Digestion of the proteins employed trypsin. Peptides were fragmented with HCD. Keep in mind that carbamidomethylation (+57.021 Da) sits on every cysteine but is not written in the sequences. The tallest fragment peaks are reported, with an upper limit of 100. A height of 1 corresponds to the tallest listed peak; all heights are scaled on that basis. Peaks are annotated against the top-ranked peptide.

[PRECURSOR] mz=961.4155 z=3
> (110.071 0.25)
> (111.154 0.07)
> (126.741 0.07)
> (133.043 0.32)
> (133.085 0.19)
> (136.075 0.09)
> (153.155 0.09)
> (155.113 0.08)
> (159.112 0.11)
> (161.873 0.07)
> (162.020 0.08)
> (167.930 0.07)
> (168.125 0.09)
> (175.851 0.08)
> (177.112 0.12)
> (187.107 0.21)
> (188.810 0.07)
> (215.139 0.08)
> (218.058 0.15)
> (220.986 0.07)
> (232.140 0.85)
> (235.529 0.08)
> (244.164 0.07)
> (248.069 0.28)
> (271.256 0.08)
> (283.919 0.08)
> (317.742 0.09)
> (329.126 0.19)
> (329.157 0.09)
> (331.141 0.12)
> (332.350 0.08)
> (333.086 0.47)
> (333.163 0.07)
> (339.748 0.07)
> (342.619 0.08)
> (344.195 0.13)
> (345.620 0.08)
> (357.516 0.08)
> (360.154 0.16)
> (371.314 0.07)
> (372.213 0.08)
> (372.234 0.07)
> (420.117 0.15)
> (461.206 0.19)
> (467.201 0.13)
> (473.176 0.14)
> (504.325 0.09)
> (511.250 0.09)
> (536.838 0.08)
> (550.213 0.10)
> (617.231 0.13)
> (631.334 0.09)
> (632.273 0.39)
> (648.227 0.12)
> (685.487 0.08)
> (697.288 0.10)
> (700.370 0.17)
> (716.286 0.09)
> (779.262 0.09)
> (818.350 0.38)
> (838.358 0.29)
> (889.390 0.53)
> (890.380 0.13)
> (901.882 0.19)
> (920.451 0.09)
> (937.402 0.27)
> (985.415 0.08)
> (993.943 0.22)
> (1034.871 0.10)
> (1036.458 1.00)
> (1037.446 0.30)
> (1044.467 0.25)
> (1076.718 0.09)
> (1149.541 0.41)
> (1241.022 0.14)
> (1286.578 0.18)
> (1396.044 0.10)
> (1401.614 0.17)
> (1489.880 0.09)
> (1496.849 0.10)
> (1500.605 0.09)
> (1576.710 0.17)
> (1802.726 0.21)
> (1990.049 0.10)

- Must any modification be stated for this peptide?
  Yes. Reportable: deamidation on N25.

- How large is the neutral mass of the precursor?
  Evaluating 3 × (m/z − 1.00728) gives 2881.225 Da.

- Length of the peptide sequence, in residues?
  It contains 27 residues.

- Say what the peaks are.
  232.140 -> y2+ | 461.206 -> y5+ | 632.273 -> y7+ | 818.350 -> y8+ | 889.390 -> y9+ | 1036.458 -> y10+ | 1149.541 -> y11+ | 1286.578 -> y12+ | 901.882 -> y17++ | 937.402 -> y18++ | 993.943 -> y19++ | 1044.467 -> y20++ | 187.107 -> b2+ | 648.227 -> b6+ | 329.157 -> y3-H2O+ | 329.126 -> b3-H2O+ | 159.112 -> a2+ | 215.139 -> internal-TI | 218.058 -> internal-CG | 248.069 -> internal-SC | 333.086 -> internal-CGD | 420.117 -> internal-SCGD | 110.071 -> immonium H | 133.043 -> immonium C(cam)

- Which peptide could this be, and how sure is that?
  VSCGDEFTIAATDDNHIFAWGNGGN(+0.98)GR (high, 98%)

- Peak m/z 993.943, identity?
  For m/z 993.943, the assignment is y19++: the last 19 residues (IAATDDNHIFAWGNGGNGR), charge 2+.

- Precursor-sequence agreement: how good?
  -4.0 ppm, based on a calculated m/z of 961.4193.

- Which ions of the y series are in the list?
  y2, y5, y7, y8, y9, y10, y11, y12, y17, y18, y19 and y20.